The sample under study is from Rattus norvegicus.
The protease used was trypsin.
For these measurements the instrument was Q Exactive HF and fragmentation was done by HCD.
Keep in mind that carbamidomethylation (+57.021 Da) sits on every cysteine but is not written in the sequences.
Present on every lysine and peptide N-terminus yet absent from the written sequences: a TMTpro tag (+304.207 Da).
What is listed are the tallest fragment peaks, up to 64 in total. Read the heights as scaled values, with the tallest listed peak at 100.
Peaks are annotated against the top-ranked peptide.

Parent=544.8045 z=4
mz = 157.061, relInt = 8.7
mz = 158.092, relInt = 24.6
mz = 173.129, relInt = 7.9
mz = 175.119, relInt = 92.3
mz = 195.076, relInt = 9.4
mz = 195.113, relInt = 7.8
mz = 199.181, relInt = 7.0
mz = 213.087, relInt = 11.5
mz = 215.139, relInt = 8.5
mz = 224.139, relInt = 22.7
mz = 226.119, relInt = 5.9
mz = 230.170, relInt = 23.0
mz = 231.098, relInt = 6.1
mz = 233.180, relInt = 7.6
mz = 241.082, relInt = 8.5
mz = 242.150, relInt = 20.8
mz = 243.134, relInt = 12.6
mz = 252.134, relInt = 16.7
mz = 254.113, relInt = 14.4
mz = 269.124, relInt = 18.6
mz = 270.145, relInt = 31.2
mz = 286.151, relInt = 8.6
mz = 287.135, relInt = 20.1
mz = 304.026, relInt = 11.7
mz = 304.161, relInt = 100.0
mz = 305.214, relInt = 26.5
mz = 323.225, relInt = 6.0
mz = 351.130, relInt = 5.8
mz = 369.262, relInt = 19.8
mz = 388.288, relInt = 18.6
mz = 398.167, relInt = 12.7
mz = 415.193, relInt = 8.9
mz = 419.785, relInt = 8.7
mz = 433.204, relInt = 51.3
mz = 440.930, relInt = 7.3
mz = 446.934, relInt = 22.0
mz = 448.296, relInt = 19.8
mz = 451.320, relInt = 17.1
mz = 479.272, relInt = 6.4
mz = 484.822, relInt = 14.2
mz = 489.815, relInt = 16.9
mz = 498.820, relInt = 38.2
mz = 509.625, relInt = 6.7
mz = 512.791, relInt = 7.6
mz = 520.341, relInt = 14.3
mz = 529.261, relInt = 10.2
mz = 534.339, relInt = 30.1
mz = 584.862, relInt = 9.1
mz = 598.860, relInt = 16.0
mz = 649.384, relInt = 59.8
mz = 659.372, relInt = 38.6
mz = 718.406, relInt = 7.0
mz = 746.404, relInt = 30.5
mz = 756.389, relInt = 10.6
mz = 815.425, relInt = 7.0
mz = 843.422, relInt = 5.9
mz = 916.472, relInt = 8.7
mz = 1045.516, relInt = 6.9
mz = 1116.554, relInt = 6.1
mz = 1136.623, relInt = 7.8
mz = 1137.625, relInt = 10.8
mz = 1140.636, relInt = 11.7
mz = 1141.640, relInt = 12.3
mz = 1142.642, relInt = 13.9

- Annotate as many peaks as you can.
  304.161 -> y2 | 175.119 -> y1 | 433.204 -> y3 | 659.372 -> y5 | 498.820 -> b4++ | 746.404 -> y6 | 534.339 -> b5++ | 305.214 -> intact tag | 158.092 -> y1-NH3 | 287.135 -> y2-NH3 | 369.262 -> b1++ | 448.296 -> b3++ | 489.815 -> b4-H2O++ | 598.860 -> b6++ | 243.134 -> internal-LE | 529.261 -> y4-NH3 | 415.193 -> y3-H2O | 916.472 -> y8-CH4SO | 419.785 -> b2++ | 286.151 -> y2-H2O | 215.139 -> internal-LE-CO | 815.425 -> y7-H2O | 1045.516 -> y9-CH4SO | 1116.554 -> y10-CH4SO

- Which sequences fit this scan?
  KTGTAEM(+15.99)SSILEER, 0.90